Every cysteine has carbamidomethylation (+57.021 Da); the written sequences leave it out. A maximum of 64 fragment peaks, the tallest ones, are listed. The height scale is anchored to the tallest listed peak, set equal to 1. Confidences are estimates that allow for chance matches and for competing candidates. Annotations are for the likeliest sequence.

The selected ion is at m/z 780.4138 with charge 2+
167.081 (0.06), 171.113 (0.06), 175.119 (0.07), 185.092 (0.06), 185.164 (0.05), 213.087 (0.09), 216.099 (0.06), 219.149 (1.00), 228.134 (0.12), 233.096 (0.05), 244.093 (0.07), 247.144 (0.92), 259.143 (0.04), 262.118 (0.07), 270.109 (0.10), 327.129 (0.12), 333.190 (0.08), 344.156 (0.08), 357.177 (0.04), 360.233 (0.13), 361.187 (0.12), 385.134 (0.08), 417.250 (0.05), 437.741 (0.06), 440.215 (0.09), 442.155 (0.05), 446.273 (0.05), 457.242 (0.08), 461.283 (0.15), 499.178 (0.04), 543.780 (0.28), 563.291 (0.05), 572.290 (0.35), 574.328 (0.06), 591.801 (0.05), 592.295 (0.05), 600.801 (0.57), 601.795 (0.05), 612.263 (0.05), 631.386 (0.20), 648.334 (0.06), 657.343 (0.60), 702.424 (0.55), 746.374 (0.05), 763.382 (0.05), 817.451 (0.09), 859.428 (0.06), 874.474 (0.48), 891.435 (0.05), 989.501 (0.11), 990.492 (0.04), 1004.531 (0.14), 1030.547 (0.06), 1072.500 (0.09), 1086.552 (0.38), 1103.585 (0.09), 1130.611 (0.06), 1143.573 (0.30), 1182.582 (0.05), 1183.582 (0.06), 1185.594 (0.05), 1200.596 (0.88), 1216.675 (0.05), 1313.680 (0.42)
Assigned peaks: 461.283 y4+, 631.386 y6+, 702.424 y7+, 817.451 y8+, 874.474 y9+, 437.741 y9++, 989.501 y10+, 1086.552 y11+, 543.780 y11++, 1143.573 y12+, 572.290 y12++, 600.801 y13++, 1313.680 y14+, 657.343 y14++, 247.144 b2+, 417.250 b4+, 1200.596 b13+, 591.801 y13-H2O++, 648.334 y14-H2O++, 1182.582 b13-H2O+, 219.149 a2+, 171.113 int IG, 185.092 int PD-CO, 213.087 int PD, 228.134 int IGG, 244.093 int GDA, 270.109 int GPD, 327.129 int GGPD, 357.177 int DAGL, 385.134 int PDGD, 1183.582 b13-H2O+ 13C
Candidate: FVIGGPDGDAGLTGRK
ID confidence: confident
Modified residues: none
Molecular formula: C68H110N20O22
Calculated mass: 1558.8104 Da
Precursor mass error: +1.7 ppm
Explained intensity: 80%
Bond coverage: 11 of 15
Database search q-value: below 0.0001
Protein: S-adenosylmethionine synthase (metK, Q5LLL2)
Position in protein: 238-253
Protein's organism: Ruegeria pomeroyi
Residues whose order the peaks leave open: F1-V2, G11-L12, G14-K16
Likely interfering peptide: NTQLVLQEETGVTK [z=2] - 216.099 b2+, 344.156 b3+, 457.242 b4+, 763.382 y7+, 891.435 y8+, 1004.531 y9+, 1216.675 y11+

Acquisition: The study's record names Alteromonas macleodii and Ruegeria pomeroyi DSS-3. Digestion: trypsin. Acquisition instrument: Orbitrap Fusion.